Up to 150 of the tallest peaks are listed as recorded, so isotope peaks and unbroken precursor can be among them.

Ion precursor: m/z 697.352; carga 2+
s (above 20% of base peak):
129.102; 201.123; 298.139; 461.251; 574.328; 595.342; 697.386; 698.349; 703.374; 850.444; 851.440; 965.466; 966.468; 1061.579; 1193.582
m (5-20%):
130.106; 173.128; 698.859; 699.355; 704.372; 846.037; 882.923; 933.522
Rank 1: VTDLDFEAQSIR (0.90)
Modifications: none
Calculated mass: 1392.6885 Da
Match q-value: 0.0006
Precursor neutral mass: 1392.689 Da
Order not fixed by the main ion series: V1-T2, D3-L4, A8-R12
Annotated peaks: 173.13 [a2], 201.12 [b2], 298.14 [b3-H2O], 574.33 [y5], 703.37 [y6], 704.37 [y6 M+1], 850.44 [y7], 851.44 [y7 M+1], 965.47 [y8], 966.47 [y8 M+1], 1193.58 [y10]

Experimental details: Metaproteomic analysis of biological traces recovered from historical garments to identify proteins from humans, microbes and other organisms. Thirteen textile samples were analysed. Conditions of this sample: material: biological traces on historical clothing; extract: SDS-PAGE single band, trypsin digest. Proteolysis was carried out with trypsin. Measurements were performed with Orbitrap Astral as the instrument.